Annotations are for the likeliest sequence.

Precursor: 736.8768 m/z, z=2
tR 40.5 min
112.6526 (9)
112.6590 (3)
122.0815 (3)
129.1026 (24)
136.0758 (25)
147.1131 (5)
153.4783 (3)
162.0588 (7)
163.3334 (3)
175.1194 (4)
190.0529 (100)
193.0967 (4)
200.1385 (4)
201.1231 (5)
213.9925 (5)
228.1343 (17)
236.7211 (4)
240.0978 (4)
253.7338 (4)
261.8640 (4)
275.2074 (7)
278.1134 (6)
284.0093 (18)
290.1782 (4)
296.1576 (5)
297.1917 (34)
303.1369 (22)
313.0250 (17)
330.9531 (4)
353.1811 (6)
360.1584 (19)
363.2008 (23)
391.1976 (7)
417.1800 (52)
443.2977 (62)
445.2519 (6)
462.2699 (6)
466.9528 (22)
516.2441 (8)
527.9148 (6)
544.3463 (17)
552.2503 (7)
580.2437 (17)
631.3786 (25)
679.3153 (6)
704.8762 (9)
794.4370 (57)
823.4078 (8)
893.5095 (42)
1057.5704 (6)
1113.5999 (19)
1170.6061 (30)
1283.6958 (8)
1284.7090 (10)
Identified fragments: 147.11 y1 | 275.21 y2 | 443.30 y4 | 544.35 y5 | 631.38 y6 | 794.44 y7 | 893.51 y8 | 1113.60 y10 | 1170.61 y11 | 1283.70 y12 | 190.05 b1 | 303.14 b2 | 360.16 b3 | 417.18 b4 | 580.24 b5 | 679.32 b6 | 129.10 y1-H2O | 353.18 b4-CH4SO | 516.24 b5-CH4SO | 162.06 a1 | 552.25 a5 | 704.88 precursor-CH4SO^2 | 200.14 internal AK | 228.13 internal LGG | 278.11 internal GGY | 297.19 internal PAK | 391.20 internal LGGY | 136.08 Imm-Y | 1284.71 y12+i
Rank 1: [+42.0106]-M[+15.9949]LGGYVYSTPAKK
Certainty: 0.99
Mods: acetylation on the N-terminus and oxidation on M1; Elemental formula: C67H105N15O20S; Theoretical neutral mass: 1471.7381 Da; Share of listed intensity explained: 78%; Source protein: Arylamine N-acetyltransferase 1 (NAT1, P18440); Position in protein: 88-100; Order not shown by the fragments: P10-A11

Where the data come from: Species of origin: Homo sapiens. Fragmented by HCD.